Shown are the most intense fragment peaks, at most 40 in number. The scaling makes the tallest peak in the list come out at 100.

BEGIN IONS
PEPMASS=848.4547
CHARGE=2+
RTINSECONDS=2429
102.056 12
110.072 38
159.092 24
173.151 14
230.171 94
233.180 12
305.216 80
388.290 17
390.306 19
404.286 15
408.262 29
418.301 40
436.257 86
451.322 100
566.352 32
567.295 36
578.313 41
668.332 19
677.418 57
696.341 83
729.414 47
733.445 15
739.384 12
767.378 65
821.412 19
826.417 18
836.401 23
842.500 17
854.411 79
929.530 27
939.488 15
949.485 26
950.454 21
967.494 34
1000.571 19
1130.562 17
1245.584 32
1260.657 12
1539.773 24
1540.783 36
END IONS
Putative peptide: [TMTpro]-MMEASLYDK[TMTpro] (secure, 99%)
PTMs: a TMTpro tag on the N-terminus and a TMTpro tag on K9
Chemical formula: C62[13C]14H124N12[15N]4O22S2
Calculated monoisotopic mass: 1694.8869 Da
Precursor mass error: +4.7 ppm
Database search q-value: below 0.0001
Residues whose order the peaks leave open: none
Peak labels: 102.056 immonium E | 305.216 tag ion | 408.262 a1 | 436.257 b1 | 451.322 y1 | 566.352 y2 | 567.295 b2 | 696.341 b3 | 729.414 y3 | 739.384 a4 | 767.378 b4 | 826.417 a5 | 836.401 b5-18 | 842.500 y4 | 854.411 b5 | 929.530 y5 | 949.485 b6-18 | 967.494 b6 | 1000.571 y6 | 1130.562 b7 | 1245.584 b8 | 1260.657 y8

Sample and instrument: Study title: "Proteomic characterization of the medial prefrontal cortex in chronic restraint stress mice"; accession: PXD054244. The sample is from Mus musculus. The sample: material: medial prefrontal cortex. The protease here was trypsin. For these measurements the instrument was Orbitrap Fusion Lumos.